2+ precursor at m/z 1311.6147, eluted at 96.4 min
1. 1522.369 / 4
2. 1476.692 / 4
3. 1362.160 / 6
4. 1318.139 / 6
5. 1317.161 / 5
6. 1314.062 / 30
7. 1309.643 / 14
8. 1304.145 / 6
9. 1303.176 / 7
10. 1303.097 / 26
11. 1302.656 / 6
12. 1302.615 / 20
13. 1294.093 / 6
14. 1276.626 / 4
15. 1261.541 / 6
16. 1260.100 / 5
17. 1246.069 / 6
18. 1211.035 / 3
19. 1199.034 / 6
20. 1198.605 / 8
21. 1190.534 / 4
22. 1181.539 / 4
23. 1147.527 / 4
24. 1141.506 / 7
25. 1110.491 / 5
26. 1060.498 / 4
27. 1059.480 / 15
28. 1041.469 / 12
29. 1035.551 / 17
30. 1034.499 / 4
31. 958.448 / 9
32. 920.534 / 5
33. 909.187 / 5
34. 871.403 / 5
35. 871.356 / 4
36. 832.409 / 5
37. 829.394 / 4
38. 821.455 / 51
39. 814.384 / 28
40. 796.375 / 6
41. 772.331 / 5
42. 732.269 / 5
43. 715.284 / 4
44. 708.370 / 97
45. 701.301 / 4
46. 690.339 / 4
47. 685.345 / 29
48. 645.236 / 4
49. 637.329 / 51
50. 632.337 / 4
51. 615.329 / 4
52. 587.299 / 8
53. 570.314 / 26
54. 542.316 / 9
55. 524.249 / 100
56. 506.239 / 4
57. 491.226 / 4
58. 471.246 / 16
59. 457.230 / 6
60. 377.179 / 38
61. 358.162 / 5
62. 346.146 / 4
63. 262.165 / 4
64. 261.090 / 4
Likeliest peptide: IVDEIDEGSTADYYDVLSLFDSR, strong
Formula: C115H172N26O44 | Precursor error: +4.9 ppm | Explained intensity: 49% | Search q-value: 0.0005 | Neutral mass: 2621.215 Da | Residues the ladder does not order: I1-E4, A11-S18, D21-R23
Peak annotations: 358.162 -> int(DEI) | 377.179 -> y3 | 457.230 -> b4 | 506.239 -> y4-H2O | 524.249 -> y4 | 542.316 -> a5 | 570.314 -> b5 | 637.329 -> y5 | 685.345 -> b6 | 796.375 -> b7-H2O | 814.384 -> b7 | 871.403 -> b8 | 958.448 -> b9 | 1034.499 -> y9-NH3 | 1041.469 -> b10-H2O | 1059.480 -> b10 | 1246.069 -> y22-H2O 2+ | 1302.615 -> precursor-H2O 2+ | 1303.097 -> precursor-NH3 2+

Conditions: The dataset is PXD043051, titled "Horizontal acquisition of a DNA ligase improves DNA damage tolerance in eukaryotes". The sample analysed here came from Adineta vaga. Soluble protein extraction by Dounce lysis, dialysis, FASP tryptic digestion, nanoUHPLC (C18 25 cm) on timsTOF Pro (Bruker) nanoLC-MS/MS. Experimental condition: material: whole animal soluble protein extract. Enzyme used for proteolysis: trypsin. Which instrument? timsTOF Pro.